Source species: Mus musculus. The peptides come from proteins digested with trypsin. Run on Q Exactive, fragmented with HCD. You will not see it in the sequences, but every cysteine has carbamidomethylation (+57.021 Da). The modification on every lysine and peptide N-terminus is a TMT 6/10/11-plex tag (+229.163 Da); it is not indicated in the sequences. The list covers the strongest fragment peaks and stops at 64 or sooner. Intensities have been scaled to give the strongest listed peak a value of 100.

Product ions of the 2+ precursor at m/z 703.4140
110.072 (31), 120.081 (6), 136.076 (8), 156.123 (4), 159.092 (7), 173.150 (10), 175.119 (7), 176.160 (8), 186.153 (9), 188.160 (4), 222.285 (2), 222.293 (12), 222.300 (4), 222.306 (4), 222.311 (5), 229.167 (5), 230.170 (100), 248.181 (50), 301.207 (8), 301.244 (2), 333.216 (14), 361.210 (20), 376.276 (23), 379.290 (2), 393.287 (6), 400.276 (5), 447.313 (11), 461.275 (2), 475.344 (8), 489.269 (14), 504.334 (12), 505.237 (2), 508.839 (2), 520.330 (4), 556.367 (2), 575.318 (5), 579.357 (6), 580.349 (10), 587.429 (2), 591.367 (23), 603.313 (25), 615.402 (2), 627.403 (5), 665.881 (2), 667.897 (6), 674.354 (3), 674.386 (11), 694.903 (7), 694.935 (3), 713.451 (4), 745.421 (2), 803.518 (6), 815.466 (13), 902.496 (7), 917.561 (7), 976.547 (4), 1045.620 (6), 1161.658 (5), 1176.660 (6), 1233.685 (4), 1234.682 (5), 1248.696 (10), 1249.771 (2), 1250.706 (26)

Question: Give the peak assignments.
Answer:
447.313: y2 +KA
504.334: y3 +G
591.367: y4 +S
803.518: y6 +VL
917.561: y7 +N
1045.620: y8 +Q
361.210: b1 +M
489.269: b2 +Q
603.313: b3 +N
815.466: b5 +VL
902.496: b6 +S
333.216: a1
461.275: a2
575.318: a3
694.903: precursor-NH3(2+)
615.402: int. LSGK
230.170: intact tag

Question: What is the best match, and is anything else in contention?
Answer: MQNVLSGKA
Assignment confidence: 0.99

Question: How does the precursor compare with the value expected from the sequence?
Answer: From the calculated m/z, 703.4155, an error of -2.1 ppm follows.

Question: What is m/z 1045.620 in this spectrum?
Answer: m/z 1045.620 is labelled y8, which refers to the last 8 residues (QNVLSGKA), charge 1+.